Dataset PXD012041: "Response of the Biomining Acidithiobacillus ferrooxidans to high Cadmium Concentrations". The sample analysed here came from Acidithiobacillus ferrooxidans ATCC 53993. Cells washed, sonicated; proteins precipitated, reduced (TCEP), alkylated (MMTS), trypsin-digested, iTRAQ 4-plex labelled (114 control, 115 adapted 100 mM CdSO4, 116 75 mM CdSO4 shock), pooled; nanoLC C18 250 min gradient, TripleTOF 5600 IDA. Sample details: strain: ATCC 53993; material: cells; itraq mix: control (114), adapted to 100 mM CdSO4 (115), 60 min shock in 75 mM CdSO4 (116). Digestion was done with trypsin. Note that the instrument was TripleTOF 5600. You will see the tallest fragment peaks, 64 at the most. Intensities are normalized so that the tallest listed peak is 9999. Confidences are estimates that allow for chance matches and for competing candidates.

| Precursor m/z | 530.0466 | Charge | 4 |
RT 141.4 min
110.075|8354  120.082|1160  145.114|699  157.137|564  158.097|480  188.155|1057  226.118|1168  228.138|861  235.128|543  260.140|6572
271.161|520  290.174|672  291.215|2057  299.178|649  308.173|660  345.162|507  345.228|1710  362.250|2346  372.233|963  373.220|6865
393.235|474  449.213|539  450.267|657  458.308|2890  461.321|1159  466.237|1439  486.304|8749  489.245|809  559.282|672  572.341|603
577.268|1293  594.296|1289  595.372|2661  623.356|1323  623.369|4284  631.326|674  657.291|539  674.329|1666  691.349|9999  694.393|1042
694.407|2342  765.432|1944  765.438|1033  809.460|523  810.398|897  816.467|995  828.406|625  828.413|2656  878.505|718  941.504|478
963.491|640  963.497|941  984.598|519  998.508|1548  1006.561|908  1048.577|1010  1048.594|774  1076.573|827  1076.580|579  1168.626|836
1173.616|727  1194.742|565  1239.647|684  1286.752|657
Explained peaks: 466.237 -> y4 | 594.296 -> y5 +Q | 691.349 -> y6 +P | 828.413 -> y7 +H | 941.504 -> y8 +I | 998.508 -> y9 +G | 1168.626 -> y11 +GL | 1239.647 -> y12 +A | 260.140 -> b1 +(itraq4)-D | 373.220 -> b2 +I | 486.304 -> b3 +L | 623.369 -> b4 +H | 694.407 -> b5 +A | 765.438 -> b6 +A | 878.505 -> b7 +L | 1006.561 -> b9 +AG | 449.213 -> y4-17 | 577.268 -> y5-17 | 674.329 -> y6-17 | 810.398 -> y7-18 | 345.228 -> a2 | 458.308 -> a3 | 595.372 -> a4 | 226.118 -> int. PQ | 308.173 -> int. GIH | 120.082 -> F immonium
Putative peptide: (itraq4)-DILHAALAGLGIHPQSGFR (99%)
Modifications: an iTRAQ 4-plex tag on the N-terminus; Error: -4.3 ppm; Intensity explained: 62%; Backbone bonds with an ion: 15 of 18; Organism: Acidithiobacillus ferrooxidans; Order not shown by the fragments: S16-R19